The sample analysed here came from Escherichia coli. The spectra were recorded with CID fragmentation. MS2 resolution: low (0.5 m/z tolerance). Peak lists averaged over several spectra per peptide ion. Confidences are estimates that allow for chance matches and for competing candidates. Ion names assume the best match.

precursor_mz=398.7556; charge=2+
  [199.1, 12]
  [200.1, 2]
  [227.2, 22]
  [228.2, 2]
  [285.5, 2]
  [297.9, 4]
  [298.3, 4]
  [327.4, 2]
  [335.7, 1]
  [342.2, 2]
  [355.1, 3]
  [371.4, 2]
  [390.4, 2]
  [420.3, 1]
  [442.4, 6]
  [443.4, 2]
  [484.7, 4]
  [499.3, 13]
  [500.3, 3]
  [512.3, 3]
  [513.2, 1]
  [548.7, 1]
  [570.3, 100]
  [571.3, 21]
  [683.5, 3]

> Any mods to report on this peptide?
Negative.

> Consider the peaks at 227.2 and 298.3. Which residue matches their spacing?
The residue matching the gap of 71.1 is alanine (A), residue mass 71.0.

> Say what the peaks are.
a2 (199.1), b2 (227.2), b3 (298.3), b4 (355.1), y4 (442.4), y4 13C (443.4), y5 (499.3), y5 13C (500.3), y6 (570.3), y6 13C (571.3), y7 (683.5)

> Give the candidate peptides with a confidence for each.
1) ILAGPLGR, probability 0.99

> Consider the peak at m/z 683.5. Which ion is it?
At m/z 683.5: y7, corresponding to the last 7 residues (LAGPLGR), charge 1+.

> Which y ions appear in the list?
y4, y5, y6 and y7.

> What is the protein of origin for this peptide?
Fatty acid oxidation complex subunit alpha (fadJ, P77399), residues 218 to 225.